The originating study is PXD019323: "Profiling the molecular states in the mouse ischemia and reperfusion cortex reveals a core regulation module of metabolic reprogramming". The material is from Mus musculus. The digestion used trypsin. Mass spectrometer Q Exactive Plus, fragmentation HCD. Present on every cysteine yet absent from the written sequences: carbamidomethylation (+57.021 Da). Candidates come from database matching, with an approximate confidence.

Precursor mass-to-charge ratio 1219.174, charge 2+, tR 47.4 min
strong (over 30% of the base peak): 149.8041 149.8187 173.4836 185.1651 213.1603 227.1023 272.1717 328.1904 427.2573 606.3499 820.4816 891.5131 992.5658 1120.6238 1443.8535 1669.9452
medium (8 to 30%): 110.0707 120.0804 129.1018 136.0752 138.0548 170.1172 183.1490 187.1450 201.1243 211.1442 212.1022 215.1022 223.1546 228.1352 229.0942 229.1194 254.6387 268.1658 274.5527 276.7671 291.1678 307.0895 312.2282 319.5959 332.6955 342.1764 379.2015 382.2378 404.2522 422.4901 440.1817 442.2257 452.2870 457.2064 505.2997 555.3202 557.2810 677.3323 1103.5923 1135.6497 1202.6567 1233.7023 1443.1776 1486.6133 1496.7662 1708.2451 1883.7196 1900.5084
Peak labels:
mz,ion
291.1678,y3
404.2522,y4
505.2997,y5
606.3499,y6
820.4816,y7
891.5131,y8
992.5658,y9
1120.6238,y10
1233.7023,y11
1443.8535,y13
1669.9452,y15
213.1603,b2
312.2282,b3
427.2573,b4
129.1018,y1-18
1103.5923,y10-17
185.1651,a2
328.1904,int. LVD
342.1764,int. INN
452.2870,int. PLIQ
457.2064,int. DINN
Proposed sequence: VLVDINNPEPLIQTAK[hydroxyisobutyryl]TTLGSK (highly likely)
Chemical formula: C108H185N27O36
Share of listed intensity explained: 48%
Cleavages seen: 14 of 21
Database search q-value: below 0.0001
Protein: T-complex protein 1 subunit epsilon (Cct5, P80316)
Residues: 155-176
Protein's organism: Mus musculus
Neutral mass: 2436.333 Da
Order not shown by the fragments: V1-L2, I5-N7, P8-E9, P10-L11, G20-K22